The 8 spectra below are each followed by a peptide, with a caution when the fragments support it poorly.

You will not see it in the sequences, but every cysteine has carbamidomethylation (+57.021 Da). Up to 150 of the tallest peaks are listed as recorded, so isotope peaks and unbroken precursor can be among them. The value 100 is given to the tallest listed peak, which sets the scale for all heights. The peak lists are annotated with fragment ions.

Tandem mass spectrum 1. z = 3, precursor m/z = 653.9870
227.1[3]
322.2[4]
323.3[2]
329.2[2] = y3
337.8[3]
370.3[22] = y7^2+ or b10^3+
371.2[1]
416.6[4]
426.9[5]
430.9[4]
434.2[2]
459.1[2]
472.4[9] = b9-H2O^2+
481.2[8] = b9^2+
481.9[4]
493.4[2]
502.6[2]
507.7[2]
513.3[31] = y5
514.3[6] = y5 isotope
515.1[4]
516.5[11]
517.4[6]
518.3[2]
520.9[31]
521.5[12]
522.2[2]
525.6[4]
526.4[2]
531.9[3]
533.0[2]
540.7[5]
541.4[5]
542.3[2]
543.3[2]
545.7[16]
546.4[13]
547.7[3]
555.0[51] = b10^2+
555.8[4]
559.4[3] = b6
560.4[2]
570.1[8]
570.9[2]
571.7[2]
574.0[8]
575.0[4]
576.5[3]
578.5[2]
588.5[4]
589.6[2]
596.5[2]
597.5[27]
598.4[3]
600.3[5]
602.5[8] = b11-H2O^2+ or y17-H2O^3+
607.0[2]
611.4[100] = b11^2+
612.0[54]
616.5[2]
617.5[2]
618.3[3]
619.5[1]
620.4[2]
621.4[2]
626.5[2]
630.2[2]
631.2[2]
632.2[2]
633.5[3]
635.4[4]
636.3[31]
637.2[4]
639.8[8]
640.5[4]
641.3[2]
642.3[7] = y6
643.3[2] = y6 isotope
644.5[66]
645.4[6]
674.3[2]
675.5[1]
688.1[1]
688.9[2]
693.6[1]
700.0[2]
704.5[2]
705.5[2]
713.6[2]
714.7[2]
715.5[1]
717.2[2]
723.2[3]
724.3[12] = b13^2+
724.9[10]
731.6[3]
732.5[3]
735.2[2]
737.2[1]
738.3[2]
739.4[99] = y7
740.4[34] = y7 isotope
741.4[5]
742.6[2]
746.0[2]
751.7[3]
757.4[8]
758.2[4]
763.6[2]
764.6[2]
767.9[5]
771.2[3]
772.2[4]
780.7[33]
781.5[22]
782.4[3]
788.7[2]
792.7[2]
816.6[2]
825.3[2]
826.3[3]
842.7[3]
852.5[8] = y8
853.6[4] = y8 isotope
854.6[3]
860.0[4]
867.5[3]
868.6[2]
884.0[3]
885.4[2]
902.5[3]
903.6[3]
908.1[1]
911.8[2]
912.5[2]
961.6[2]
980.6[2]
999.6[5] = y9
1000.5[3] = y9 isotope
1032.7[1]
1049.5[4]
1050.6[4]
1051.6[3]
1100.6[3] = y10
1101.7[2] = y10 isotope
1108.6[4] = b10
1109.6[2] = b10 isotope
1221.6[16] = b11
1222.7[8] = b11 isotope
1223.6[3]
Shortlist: {"HGGGLHDWTFLPEPSPGR": "confident, 99%"}
Formula: C89H126N26O25
Theoretical neutral mass: 1958.9387 Da
Mass error: +0.2 ppm
Backbone bonds with an ion: 8 of 17
Stretches of unproven order: H1-H6, D7-W8, P14-S15, P16-R18

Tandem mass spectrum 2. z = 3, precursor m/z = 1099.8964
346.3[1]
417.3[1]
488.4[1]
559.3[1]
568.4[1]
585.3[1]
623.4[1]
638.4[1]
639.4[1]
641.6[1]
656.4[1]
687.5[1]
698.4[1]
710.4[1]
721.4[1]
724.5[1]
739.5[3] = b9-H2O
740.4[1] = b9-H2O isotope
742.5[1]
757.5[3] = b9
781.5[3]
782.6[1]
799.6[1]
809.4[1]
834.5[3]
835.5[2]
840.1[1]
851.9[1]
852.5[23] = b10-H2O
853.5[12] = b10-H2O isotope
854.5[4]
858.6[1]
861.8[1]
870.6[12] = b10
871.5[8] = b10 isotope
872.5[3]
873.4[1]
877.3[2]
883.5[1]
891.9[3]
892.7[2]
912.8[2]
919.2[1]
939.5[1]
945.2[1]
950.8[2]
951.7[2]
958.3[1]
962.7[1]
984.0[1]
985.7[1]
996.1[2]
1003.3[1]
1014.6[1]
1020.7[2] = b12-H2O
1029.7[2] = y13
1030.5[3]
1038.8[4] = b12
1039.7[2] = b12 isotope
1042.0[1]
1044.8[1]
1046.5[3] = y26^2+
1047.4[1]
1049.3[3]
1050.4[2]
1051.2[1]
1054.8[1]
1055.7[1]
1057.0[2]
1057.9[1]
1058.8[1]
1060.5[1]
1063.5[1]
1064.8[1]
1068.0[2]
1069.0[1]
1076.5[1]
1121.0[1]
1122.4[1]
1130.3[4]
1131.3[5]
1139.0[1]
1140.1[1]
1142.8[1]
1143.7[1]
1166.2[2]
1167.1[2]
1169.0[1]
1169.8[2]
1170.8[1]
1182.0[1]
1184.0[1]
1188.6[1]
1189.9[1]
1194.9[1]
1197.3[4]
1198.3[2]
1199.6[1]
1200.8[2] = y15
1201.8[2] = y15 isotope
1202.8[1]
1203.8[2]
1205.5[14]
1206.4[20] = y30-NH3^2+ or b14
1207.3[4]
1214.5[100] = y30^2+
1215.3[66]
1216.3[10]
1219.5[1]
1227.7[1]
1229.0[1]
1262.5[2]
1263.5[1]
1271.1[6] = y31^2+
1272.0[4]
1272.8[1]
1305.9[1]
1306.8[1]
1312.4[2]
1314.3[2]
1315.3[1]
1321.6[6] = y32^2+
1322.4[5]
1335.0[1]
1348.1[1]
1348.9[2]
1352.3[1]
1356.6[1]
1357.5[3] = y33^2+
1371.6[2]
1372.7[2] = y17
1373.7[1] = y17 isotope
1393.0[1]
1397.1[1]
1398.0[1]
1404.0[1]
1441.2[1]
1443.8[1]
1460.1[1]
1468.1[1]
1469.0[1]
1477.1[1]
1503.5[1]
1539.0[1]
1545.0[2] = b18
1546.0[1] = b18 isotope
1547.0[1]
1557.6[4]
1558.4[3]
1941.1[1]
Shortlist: {"TQAAAAAATLPAPAPVAAPAAAAGN(deam)GNGNGNGAAAAAAGK": "doubtful, 35%", "TQAAAAAATLPAPAPVAAPAAAAGNGNGN(deam)GNGAAAAAAGK": "doubtful, 30%", "TQAAAAAATLPAPAPVAAPAAAAGNGN(deam)GNGNGAAAAAAGK": "doubtful, 15%", "TQAAAAAATLPAPAPVAAPAAAAGNGNGNGN(deam)GAAAAAAGK": "doubtful, 10%"}

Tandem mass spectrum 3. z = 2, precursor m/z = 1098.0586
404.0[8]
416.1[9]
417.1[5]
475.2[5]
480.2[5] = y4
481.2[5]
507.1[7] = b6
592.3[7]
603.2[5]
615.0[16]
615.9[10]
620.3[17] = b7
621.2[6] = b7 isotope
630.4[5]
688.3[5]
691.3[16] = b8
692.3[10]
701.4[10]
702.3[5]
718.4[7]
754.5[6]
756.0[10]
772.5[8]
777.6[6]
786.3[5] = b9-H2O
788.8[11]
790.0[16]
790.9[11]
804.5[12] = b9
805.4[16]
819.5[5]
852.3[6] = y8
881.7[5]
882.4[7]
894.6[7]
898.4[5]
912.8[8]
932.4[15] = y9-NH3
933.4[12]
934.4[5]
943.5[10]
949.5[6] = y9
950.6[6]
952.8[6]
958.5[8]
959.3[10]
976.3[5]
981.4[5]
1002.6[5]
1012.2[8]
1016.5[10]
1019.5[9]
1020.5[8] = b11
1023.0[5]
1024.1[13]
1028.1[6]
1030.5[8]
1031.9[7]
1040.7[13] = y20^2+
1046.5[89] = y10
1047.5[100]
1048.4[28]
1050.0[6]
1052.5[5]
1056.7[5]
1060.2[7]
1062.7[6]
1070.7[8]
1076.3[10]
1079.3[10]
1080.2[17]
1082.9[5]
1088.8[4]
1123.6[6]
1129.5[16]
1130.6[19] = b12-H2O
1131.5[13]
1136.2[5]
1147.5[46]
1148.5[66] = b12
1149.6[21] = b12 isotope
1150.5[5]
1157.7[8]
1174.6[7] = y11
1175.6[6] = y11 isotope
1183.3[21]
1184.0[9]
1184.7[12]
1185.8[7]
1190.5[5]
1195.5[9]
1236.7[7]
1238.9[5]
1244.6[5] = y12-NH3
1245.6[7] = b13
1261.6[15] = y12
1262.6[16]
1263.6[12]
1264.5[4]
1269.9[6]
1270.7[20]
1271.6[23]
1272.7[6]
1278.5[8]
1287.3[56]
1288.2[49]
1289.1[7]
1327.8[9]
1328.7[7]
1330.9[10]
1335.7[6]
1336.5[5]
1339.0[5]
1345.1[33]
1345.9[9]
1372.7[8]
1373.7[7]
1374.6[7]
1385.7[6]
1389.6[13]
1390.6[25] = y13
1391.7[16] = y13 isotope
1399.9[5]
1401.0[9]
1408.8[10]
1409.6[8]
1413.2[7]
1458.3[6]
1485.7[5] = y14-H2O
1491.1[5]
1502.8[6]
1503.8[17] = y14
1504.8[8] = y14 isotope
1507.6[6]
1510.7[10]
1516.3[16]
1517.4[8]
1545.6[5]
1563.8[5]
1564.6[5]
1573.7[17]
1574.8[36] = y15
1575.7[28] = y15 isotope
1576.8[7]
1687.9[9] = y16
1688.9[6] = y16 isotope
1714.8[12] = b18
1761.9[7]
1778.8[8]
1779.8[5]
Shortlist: {"GGGPTHIAIQ(deam)SQPPGSVEGTFR as its M+1 isotope": "tentative, 50%", "GGGPTHIAIQSQ(deam)PPGSVEGTFR as its M+1 isotope": "tentative, 40%"}

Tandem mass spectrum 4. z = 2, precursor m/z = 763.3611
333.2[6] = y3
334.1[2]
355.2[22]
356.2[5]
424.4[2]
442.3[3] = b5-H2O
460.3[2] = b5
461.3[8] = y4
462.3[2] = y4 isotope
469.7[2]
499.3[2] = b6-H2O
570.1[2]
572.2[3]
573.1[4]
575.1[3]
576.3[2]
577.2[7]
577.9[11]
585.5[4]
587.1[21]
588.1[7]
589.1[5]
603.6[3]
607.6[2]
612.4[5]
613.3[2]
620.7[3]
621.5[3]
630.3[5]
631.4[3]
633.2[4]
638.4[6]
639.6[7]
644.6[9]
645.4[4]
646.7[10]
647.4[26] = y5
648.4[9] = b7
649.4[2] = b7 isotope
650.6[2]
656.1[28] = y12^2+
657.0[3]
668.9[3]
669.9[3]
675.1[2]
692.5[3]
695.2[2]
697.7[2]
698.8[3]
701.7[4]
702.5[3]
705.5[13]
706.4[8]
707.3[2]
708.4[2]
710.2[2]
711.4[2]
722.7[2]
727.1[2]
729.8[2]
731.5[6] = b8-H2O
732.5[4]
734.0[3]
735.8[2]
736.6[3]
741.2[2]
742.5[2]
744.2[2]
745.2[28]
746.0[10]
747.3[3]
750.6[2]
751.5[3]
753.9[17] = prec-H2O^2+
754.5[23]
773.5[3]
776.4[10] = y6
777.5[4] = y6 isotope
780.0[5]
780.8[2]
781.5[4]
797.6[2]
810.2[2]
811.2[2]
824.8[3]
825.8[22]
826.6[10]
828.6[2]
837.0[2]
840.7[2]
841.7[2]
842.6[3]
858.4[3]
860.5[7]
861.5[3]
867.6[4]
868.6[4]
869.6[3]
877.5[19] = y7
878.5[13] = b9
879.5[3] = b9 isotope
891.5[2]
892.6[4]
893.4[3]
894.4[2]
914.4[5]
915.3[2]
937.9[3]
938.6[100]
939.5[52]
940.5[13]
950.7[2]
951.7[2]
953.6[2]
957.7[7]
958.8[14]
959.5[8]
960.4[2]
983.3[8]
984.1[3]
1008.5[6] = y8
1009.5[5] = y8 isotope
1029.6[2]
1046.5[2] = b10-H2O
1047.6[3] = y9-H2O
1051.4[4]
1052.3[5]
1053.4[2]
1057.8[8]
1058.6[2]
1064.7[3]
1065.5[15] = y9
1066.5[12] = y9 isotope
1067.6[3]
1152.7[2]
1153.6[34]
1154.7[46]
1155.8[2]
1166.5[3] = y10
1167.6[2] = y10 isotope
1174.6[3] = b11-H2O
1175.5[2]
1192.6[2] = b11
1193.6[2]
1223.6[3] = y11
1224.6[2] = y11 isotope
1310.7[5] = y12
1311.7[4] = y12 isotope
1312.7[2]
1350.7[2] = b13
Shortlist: {"LTSGTGMTEWQSAR as its M+1 isotope": "confident, 99%"}
Formula: C63H101N19O23S
Theoretical neutral mass: 1523.7038 Da
Backbone bonds with an ion: 11 of 13
Stretches of unproven order: L1-T2, S12-A13

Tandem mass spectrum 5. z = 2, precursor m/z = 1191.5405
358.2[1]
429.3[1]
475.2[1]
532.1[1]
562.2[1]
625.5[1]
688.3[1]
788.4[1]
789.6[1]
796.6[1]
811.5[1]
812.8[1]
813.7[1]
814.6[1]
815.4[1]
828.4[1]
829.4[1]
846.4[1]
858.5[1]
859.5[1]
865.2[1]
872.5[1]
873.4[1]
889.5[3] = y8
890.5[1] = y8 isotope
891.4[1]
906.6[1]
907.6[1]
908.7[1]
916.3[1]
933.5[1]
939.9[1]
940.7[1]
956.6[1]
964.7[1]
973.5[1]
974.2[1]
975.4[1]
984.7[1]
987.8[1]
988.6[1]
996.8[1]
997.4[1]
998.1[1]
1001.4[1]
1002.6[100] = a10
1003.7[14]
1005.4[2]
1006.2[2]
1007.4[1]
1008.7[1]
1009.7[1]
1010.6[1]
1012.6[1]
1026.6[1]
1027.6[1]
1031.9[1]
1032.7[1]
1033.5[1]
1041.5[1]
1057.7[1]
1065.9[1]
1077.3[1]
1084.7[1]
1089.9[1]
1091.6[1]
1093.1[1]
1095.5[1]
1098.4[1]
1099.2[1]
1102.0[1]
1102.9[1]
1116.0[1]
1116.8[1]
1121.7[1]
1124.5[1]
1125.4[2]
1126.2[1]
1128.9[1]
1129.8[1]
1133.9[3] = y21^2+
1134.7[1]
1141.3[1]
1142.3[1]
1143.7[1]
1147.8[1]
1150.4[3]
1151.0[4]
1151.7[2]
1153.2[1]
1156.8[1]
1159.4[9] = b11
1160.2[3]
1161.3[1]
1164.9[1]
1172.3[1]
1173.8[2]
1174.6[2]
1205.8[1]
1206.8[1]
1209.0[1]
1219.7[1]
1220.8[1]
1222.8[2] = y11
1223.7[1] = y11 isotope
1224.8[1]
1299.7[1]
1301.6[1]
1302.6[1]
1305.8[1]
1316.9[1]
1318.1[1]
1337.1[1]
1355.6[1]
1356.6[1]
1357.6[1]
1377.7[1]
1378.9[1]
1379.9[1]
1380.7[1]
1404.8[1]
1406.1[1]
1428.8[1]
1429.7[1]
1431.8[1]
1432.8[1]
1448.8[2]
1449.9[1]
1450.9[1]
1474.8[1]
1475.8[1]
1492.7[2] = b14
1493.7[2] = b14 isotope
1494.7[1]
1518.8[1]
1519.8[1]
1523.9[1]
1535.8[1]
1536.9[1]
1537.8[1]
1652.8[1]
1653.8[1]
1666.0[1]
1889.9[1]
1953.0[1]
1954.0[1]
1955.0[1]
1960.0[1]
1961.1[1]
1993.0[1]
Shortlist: {"DANAPTM(ox)ESPEPVHPSFEAPKN as its M+1 isotope": "fairly confident, 90%"}
Formula: C102H153N27O37S
Theoretical neutral mass: 2380.0641 Da
Backbone bonds with an ion: 3 of 21
Stretches of unproven order: A2-E11, P12-H14, P15-N22

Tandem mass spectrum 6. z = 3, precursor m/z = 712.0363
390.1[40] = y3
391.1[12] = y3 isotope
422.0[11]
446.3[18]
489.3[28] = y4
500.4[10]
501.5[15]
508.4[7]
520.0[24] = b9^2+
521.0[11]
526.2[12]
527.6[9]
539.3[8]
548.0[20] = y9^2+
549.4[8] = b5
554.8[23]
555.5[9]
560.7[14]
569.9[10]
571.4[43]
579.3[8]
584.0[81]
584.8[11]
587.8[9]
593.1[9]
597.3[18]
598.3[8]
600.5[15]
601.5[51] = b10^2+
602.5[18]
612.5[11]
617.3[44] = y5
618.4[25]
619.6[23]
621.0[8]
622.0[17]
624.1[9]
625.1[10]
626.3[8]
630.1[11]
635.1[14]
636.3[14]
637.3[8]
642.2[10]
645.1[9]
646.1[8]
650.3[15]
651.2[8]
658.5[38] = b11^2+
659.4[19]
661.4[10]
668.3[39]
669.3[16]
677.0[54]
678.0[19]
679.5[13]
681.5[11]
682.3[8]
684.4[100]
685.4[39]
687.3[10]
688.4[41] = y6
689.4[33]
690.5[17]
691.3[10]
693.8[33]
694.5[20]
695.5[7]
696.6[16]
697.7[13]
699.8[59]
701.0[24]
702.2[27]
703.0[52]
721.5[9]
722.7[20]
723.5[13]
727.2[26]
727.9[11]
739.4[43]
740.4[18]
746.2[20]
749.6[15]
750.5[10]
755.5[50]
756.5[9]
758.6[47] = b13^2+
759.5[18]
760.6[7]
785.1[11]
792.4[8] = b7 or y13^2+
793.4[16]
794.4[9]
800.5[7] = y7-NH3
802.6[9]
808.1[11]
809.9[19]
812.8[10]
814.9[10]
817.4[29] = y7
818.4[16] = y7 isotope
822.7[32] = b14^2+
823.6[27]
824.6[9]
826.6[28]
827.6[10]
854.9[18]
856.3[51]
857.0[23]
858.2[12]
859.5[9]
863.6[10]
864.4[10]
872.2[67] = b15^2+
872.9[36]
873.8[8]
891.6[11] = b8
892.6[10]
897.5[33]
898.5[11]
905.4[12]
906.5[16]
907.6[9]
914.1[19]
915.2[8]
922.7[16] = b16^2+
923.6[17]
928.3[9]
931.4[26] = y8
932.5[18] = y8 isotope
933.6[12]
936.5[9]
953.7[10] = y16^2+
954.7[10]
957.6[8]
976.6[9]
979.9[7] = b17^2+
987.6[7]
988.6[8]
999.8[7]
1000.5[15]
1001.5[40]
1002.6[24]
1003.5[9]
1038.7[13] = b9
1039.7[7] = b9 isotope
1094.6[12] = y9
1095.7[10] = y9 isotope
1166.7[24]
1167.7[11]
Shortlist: {"ILHKGNEVFYNEAQVTNR as its M+2 isotope": "confident, 99%"}
Formula: C94H146N28O29
Theoretical neutral mass: 2131.0811 Da
Backbone bonds with an ion: 12 of 17
Stretches of unproven order: H3-G5, N6-V8

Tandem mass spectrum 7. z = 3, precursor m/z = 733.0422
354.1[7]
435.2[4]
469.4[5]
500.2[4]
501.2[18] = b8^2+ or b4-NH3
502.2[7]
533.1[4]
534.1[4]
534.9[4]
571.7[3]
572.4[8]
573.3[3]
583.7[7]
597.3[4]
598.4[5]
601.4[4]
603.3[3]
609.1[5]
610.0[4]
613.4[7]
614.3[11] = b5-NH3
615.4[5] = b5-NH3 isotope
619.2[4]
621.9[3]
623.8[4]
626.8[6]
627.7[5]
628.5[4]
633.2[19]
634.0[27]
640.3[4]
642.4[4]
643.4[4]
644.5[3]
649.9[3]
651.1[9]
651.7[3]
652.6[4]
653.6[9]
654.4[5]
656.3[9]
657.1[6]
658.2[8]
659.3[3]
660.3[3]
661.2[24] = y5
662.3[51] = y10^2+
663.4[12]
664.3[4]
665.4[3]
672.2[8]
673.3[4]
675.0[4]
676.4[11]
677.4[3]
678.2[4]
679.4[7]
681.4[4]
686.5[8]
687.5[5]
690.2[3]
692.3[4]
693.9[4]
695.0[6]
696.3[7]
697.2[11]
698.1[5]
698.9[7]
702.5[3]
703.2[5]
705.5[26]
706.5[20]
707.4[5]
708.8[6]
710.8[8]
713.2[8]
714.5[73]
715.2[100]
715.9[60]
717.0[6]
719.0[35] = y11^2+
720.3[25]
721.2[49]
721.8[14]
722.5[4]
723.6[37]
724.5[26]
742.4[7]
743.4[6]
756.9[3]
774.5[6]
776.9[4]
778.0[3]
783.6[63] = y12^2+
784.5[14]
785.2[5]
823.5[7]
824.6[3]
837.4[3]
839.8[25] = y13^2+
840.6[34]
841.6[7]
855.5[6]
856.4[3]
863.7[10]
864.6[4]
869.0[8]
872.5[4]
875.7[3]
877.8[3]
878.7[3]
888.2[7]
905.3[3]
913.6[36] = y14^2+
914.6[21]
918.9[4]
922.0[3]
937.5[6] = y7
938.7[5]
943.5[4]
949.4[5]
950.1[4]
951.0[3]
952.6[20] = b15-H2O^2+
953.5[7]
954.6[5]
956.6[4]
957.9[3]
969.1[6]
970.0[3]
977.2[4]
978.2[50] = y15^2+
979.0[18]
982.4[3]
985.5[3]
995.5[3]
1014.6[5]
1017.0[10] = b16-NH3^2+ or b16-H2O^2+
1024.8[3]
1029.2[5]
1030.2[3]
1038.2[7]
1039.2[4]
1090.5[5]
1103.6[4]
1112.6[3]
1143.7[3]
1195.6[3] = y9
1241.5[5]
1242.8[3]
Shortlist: {"QLEFLEIQEEYIKEEQK as its M+1 isotope": "confident, 99%"}
Formula: C99H154N22O34
Theoretical neutral mass: 2195.0998 Da
Backbone bonds with an ion: 9 of 16
Stretches of unproven order: Q1-L2, Y11-I12, K13-K17

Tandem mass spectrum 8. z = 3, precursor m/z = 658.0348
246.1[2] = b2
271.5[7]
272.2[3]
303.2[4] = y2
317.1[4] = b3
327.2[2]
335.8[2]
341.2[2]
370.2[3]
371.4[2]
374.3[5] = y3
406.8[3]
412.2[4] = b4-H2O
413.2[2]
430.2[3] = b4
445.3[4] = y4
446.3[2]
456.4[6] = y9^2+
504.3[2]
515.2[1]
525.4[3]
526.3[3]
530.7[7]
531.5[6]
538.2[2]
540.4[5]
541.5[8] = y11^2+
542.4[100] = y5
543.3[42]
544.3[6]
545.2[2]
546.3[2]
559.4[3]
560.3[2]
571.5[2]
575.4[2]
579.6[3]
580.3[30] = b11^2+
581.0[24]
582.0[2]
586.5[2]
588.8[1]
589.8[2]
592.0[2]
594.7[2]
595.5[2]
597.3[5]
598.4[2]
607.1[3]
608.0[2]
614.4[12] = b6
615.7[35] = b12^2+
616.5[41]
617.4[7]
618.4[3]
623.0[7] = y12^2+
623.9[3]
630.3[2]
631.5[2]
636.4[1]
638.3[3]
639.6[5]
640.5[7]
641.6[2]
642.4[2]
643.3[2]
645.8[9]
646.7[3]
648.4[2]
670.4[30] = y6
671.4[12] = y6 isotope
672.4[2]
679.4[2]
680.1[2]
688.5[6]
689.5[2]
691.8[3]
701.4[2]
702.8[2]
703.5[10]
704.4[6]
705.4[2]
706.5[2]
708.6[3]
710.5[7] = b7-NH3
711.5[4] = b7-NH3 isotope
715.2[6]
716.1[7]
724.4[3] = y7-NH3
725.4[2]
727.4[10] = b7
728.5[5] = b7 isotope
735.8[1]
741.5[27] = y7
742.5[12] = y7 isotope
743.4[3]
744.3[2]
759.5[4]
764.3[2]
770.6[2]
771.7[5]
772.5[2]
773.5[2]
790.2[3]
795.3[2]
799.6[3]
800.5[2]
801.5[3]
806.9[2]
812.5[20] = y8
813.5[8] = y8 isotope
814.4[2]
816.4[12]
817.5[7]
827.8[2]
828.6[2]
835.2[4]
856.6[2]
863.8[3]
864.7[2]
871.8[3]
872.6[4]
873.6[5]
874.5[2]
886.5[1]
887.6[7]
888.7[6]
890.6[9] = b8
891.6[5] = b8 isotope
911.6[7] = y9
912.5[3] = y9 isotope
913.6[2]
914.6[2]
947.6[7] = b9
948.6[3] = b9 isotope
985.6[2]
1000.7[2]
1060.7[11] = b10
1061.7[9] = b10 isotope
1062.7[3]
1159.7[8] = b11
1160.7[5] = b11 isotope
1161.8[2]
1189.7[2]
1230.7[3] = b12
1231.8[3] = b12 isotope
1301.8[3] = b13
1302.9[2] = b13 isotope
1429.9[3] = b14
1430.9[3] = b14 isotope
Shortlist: {"MNALLALYGIVAAQPAAQR as its M+1 isotope": "confident, 99%"}
Formula: C88H147N25O24S
Theoretical neutral mass: 1970.0772 Da
Backbone bonds with an ion: 15 of 18
Stretches of unproven order: M1-N2, L5-A6, Q18-R19

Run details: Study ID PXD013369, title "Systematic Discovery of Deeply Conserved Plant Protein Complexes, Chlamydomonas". Sample source (organism): Chlamydomonas reinhardtii. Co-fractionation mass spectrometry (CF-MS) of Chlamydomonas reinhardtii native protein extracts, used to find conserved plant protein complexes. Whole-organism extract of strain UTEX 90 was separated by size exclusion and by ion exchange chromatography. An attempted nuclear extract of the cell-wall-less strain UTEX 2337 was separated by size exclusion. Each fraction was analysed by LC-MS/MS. Enzymatic digestion was performed using trypsin. Expect fragment mass errors of up to 0.5 m/z.